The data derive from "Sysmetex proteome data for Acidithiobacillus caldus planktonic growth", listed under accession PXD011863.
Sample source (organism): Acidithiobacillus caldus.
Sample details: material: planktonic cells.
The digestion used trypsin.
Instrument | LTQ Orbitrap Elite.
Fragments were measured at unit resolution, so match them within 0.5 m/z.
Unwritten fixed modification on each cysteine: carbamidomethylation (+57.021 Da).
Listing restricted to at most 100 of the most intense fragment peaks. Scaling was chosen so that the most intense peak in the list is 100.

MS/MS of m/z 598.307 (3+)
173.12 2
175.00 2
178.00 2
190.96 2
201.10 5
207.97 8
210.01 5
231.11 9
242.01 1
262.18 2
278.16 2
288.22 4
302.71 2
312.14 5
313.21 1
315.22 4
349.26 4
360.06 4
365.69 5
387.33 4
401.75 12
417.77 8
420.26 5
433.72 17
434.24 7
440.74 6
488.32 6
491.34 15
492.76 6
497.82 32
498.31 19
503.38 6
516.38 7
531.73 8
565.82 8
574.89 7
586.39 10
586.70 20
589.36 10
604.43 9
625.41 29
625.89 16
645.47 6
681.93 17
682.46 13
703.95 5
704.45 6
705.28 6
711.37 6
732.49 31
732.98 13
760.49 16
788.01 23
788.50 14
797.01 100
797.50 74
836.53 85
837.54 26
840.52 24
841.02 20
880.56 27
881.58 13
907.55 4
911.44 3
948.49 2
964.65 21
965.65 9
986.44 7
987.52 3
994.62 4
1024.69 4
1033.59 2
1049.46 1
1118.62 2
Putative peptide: LSETLDRAFDEEVIR
How sure: near certain, 99%
Mods: none
Molecular formula: C77H125N21O28
Calculated mass: 1791.9003 Da
Share of listed intensity explained: 34%
Protein's organism: Acidithiobacillus caldus
Precursor neutral mass: 1791.899 Da
Fragment assignments:
* 288.22 = y2
* 387.33 = y3
* 516.38 = y4
* 645.47 = y5
* 760.49 = y6
* 907.55 = y7
* 625.41 = y10^2
* 681.93 = y11^2
* 732.49 = y12^2
* 797.01 = y13^2
* 840.52 = y14^2
* 201.10 = b2
* 1033.59 = b9
* 574.89 = b10^2
* 703.95 = b12^2
* 498.31 = y4-H2O
* 788.01 = y13-H2O^2
* 312.14 = b3-H2O
* 173.12 = a2